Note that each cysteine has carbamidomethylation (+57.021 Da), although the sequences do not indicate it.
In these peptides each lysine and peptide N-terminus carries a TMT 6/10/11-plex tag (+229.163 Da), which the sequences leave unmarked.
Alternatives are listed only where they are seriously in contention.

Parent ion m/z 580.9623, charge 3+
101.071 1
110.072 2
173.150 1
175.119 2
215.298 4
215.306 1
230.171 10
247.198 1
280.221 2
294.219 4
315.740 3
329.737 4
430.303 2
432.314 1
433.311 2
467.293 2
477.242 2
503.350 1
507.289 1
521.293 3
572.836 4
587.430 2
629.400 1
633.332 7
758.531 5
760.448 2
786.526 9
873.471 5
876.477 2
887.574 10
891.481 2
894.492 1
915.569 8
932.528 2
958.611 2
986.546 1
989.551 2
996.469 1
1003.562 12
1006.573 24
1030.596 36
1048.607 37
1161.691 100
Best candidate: YQSSQGDIGVSQSR - fairly high
Modified residues: only the fixed ones; Elemental formula: C69[13C]4H118N21[15N]O27; Cleavages seen: 4 of 13; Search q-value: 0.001; Source protein: Protein TANC2 (TANC2, Q9HCD6); Protein's organism: Homo sapiens; Observed mass: 1739.865 Da
Ion assignments: 230.17 whole tag; 633.33 y6; 521.29 b2; 477.24 y4; 175.12 y1; 101.07 Q immonium

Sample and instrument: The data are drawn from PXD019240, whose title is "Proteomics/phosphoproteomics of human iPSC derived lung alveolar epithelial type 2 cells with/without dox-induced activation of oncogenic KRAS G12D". The biological material was derived from Homo sapiens. Sample details: strain: iPSC line with NKX2-1 GFP and SFTPC tdTomato reporters; material: iPSC-derived alveolar epithelial type 2 cells; genotype: doxycycline-inducible KRAS G12D in AAVS1; extract: whole proteome; tmt mix: doxycycline vs vehicle. Proteolysis was carried out with trypsin. Recorded on Q Exactive HF-X. Peaks come from MaxQuant's processed lists, in which most multiply charged fragments are given as 1+.